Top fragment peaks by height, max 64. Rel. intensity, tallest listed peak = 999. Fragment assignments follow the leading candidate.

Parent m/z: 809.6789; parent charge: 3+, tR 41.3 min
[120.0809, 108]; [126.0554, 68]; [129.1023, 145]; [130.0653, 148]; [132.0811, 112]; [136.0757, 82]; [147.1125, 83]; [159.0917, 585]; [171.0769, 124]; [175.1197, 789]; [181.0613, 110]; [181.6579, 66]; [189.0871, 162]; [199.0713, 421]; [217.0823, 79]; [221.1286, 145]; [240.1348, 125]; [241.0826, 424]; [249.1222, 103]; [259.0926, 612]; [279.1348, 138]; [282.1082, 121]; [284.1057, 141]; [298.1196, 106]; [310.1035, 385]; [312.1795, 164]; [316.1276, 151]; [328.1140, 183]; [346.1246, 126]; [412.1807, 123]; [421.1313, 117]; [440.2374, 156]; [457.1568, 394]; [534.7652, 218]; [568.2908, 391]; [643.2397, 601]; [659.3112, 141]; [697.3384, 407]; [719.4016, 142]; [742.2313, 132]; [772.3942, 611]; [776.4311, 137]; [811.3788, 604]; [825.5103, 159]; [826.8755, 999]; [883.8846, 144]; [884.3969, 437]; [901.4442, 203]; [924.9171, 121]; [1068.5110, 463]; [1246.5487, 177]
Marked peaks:
175.1197,y_1 +R
312.1795,y_2 +H
440.2374,y_3 +Q
568.2908,y_4 +Q
697.3384,y_5 +E
811.3788,y_6 +N
1068.5110,y_8 +EK
534.7652,y_8²⁺
826.8755,y_13²⁺
883.8846,y_14²⁺ +N
217.0823,b_2 +ES
346.1246,b_3 +E
199.0713,b_2-H2O
328.1140,b_3-H2O
457.1568,b_4-H2O
643.2397,b_5-H2O
189.0871,a_2
241.0826,int EE-H2O
259.0926,int EE
298.1196,int EW-H2O
316.1276,int EW
159.0917,imm. W
Likeliest peptide: ESEEWNPWEGDEKNEQQHR
Match probability: 0.99
Molecular formula: C102H143N31O39; Monoisotopic mass: 2426.0159 Da; Error: -0.4 ppm; From protein: Ribitol-5-phosphate xylosyltransferase 1 (RXYLT1, Q9Y2B1); Species: Homo sapiens; Residues the ladder does not order: E1-S2, E4-W5, P7-D11, E12-K13

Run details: The biological source of the sample is Homo sapiens. MS/MS fragmentation: HCD.